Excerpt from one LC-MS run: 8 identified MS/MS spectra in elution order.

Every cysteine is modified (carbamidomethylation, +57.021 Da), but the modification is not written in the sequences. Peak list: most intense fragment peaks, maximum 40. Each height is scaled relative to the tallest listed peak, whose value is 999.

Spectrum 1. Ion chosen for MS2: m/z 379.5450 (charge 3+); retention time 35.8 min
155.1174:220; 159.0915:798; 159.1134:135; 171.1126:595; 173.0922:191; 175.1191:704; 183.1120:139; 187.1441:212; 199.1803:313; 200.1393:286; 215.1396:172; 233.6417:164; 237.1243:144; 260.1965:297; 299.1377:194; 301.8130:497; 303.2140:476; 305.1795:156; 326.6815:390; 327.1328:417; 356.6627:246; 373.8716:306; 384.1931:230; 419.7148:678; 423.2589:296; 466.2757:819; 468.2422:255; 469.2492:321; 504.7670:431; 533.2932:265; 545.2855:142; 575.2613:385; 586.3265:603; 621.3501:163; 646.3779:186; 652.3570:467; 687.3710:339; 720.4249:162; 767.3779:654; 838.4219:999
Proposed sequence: KAVADWYKR 99%
Modifications: none | Precursor mass error: -0.6 ppm | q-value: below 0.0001 | Observed mass: 1135.613 Da
Matched peaks: 159.0915 -> W immonium; 171.1126 -> internal AV; 175.1191 -> y1; 183.1120 -> b2-NH3; 200.1393 -> b2; 233.6417 -> y3^2; 303.2140 -> y2; 326.6815 -> y4^2; 373.8716 -> precursor-NH3^3; 384.1931 -> y5^2; 419.7148 -> y6^2; 466.2757 -> y3; 468.2422 -> b5-NH3; 469.2492 -> y7^2; 504.7670 -> y8^2; 652.3570 -> y4; 767.3779 -> y5; 838.4219 -> y6

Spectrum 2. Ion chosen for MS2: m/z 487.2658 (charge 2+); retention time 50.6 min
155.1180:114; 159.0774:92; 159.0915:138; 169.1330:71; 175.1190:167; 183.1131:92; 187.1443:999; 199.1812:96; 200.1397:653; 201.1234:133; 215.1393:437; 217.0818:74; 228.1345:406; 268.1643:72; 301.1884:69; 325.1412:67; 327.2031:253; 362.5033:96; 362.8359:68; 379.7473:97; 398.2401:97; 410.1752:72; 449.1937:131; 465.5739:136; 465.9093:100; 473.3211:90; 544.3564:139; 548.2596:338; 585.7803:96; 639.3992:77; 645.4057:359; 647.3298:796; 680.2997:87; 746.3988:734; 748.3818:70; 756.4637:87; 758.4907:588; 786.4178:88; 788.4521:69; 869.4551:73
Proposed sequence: NLVVVCGGR 99%
Modifications: only the fixed ones | Precursor mass error: -0.4 ppm | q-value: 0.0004 | Observed mass: 972.517 Da
Matched peaks: 175.1190 -> y1; 200.1397 -> a2; 228.1345 -> b2; 327.2031 -> b3; 449.1937 -> y4; 548.2596 -> y5; 647.3298 -> y6; 746.3988 -> y7
Probable co-eluting peptide: TILTAIGRK, 2+, precursor 486.81. Ions: 215.1393 -> b2; 473.3211 -> y4; 544.3564 -> y5; 645.4057 -> y6; 758.4907 -> y7

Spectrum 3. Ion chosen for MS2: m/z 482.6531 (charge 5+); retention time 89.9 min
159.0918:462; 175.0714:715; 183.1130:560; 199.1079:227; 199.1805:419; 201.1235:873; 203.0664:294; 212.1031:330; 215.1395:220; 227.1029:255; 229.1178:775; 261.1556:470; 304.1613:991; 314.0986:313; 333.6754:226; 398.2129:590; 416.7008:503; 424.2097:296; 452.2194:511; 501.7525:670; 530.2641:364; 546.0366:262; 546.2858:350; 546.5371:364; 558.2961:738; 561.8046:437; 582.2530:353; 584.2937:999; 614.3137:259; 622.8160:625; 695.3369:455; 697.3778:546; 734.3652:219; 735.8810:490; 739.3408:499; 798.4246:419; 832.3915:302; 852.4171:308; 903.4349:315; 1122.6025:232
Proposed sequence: IDPEKEINPNHPNLTIWHNK 90%
Modifications: none | Precursor mass error: +2.2 ppm | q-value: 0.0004 | Observed mass: 2408.229 Da
Matched peaks: 159.0918 -> W immonium; 201.1235 -> a2; 229.1178 -> b2; 261.1556 -> y2; 398.2129 -> y3; 561.8046 -> y9^2; 584.2937 -> y4; 697.3778 -> y5; 735.8810 -> y12^2; 798.4246 -> y6; 1122.6025 -> y9

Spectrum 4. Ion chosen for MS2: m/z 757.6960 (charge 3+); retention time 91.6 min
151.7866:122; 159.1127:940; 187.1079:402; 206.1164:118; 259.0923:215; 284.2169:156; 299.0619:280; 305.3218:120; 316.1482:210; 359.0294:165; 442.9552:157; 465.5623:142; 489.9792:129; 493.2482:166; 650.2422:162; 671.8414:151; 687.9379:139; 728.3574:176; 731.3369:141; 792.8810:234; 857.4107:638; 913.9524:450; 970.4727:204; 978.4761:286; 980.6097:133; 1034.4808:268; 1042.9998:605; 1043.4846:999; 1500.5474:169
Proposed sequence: SVEEIEENSRQNGNNLPWR 90%
Modifications: none | Precursor mass error: -0.6 ppm | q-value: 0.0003 | Observed mass: 2270.066 Da
Matched peaks: 159.1127 -> a2; 187.1079 -> b2; 259.0923 -> internal EE; 316.1482 -> b3; 728.3574 -> y12^2; 792.8810 -> y13^2; 857.4107 -> y14^2; 913.9524 -> y15^2; 970.4727 -> y8; 978.4761 -> y16^2; 1034.4808 -> y17-NH3^2; 1042.9998 -> y17^2

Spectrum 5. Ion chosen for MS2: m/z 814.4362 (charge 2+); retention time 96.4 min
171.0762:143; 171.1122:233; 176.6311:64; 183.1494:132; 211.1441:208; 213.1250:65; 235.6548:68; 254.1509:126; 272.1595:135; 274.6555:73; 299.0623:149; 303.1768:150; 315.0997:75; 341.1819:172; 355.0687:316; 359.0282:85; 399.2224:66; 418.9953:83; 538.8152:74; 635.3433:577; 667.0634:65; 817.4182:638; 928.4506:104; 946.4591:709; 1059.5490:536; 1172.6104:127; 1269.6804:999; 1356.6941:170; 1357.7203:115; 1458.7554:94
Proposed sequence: AVTSPLLEGNTIEGAR 99%
Modifications: none | Precursor mass error: +0.1 ppm | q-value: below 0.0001 | Observed mass: 1626.858 Da
Matched peaks: 171.1122 -> b2; 183.1494 -> internal PL-CO; 211.1441 -> internal PL; 254.1509 -> b3-H2O; 272.1595 -> b3; 303.1768 -> y3; 341.1819 -> b4-H2O; 399.2224 -> internal TSPL; 635.3433 -> y12^2; 817.4182 -> y8; 928.4506 -> y9-H2O; 946.4591 -> y9; 1059.5490 -> y10; 1172.6104 -> y11; 1269.6804 -> y12; 1356.6941 -> y13

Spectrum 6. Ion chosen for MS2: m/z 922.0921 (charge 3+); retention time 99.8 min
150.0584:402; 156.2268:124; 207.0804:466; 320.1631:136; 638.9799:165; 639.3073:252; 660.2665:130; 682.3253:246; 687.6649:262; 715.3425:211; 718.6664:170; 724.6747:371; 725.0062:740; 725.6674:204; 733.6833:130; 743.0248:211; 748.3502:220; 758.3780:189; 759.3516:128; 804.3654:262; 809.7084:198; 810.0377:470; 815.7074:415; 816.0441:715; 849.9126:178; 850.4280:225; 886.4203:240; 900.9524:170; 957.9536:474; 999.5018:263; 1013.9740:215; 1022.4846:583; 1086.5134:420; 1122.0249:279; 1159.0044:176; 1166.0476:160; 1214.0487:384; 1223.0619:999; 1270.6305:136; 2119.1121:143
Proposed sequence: KLEEEEQIKEGHTFTDEQASDLGM 90%
Modifications: none | Precursor mass error: -0.0 ppm | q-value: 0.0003 | Observed mass: 2763.254 Da
Matched peaks: 150.0584 -> y1; 207.0804 -> y2; 320.1631 -> y3; 849.9126 -> b14^2; 886.4203 -> b7; 957.9536 -> b16^2; 999.5018 -> b8; 1013.9740 -> b17-NH3^2; 1022.4846 -> b17^2; 1086.5134 -> b18^2; 1122.0249 -> b19^2; 1214.0487 -> b21-H2O^2; 1223.0619 -> b21^2

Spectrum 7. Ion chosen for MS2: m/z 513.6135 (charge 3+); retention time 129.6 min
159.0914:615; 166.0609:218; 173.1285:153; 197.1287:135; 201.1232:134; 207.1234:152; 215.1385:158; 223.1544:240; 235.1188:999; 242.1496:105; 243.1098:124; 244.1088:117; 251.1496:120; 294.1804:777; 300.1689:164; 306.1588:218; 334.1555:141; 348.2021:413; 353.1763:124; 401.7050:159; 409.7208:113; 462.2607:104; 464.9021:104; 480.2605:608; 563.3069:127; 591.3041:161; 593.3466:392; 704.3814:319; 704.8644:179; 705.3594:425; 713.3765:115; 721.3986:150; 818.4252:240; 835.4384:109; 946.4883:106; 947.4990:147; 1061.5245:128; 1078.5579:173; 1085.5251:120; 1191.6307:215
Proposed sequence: IPHIGWNQLWFK 99%
Modifications: none | Precursor mass error: -0.5 ppm | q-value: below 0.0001 | Observed mass: 1537.819 Da
Matched peaks: 159.0914 -> W immonium; 207.1234 -> internal PH-CO; 223.1544 -> internal HI-CO; 235.1188 -> internal PH; 242.1496 -> internal QL; 243.1098 -> internal NQ; 244.1088 -> internal GW; 251.1496 -> internal HI; 294.1804 -> y2; 300.1689 -> internal LW; 306.1588 -> internal WF-CO; 334.1555 -> internal WF; 348.2021 -> b3; 409.7208 -> b7^2; 480.2605 -> y3; 591.3041 -> internal PHIGW; 593.3466 -> y4; 704.3814 -> b6; 704.8644 -> y11-NH3^2; 713.3765 -> y11^2; 721.3986 -> y5; 818.4252 -> b7; 835.4384 -> y6; 946.4883 -> b8; 1061.5245 -> y8-NH3; 1078.5579 -> y8; 1191.6307 -> y9

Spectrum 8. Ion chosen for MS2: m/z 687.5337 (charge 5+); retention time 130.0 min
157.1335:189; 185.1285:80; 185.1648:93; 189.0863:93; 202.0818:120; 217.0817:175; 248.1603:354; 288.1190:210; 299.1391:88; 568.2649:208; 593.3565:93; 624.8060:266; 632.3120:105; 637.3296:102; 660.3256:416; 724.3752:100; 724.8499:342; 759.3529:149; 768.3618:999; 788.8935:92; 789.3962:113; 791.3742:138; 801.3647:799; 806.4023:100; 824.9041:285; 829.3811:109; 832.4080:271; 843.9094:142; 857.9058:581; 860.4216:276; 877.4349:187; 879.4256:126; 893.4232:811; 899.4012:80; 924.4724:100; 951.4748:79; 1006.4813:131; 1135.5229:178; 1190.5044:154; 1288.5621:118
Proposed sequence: KYYEENPEHPGSLGIAISEAIEEAASREDTK 90%
Modifications: none | Precursor mass error: -0.0 ppm | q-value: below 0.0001 | Observed mass: 3432.632 Da
Matched peaks: 157.1335 -> internal IA-CO; 185.1285 -> internal IA; 189.0863 -> internal SE-CO; 217.0817 -> internal SE; 248.1603 -> y2; 288.1190 -> internal SEA; 568.2649 -> y10^2; 624.8060 -> y11^2; 660.3256 -> y12^2; 724.8499 -> y13^2; 759.3529 -> y14-H2O^2; 768.3618 -> y14^2; 801.3647 -> b14^2; 806.4023 -> y7; 824.9041 -> y15^2; 857.9058 -> b15^2; 860.4216 -> y16^2; 877.4349 -> y8; 893.4232 -> b16^2; 1006.4813 -> y9; 1135.5229 -> y10; 1190.5044 -> b9

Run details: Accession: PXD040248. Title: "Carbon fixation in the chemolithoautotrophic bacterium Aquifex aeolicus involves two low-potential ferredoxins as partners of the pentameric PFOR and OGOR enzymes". Sample source (organism): Aquifex aeolicus. Sample details: strain: VF5; material: cells; medium: SME mineral medium with H2/CO2 and thiosulfate; time: late exponential phase; extract: soluble fraction. Protein cleavage by trypsin. Acquired on Q Exactive with HCD.